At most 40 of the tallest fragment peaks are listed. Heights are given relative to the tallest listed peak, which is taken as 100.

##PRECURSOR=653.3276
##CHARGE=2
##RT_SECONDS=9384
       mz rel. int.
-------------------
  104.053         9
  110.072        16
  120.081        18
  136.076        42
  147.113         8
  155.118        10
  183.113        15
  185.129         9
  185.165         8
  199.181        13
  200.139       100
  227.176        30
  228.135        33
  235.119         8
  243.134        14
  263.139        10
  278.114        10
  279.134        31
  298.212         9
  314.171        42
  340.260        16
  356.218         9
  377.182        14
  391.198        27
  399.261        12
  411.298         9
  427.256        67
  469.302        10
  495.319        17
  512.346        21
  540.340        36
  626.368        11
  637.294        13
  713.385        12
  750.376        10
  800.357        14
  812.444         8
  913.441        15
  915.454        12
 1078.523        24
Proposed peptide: NLYSDSPHLLF (likely)
Measured neutral mass: 1304.641 Da
Fragment annotation: Imm-H = 110.072 | Imm-F = 120.081 | Imm-Y = 136.076 | a2 = 200.139 | b2 = 228.135 | b3 = 391.198 | y5 = 626.368 | y8 = 915.454 | y9 = 1078.523

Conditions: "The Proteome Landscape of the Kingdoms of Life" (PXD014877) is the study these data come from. The sample: organism: Gallus gallus; fraction: high-pH fraction 7. The proteins were cleaved with trypsin. Which instrument and fragmentation? Q Exactive and HCD.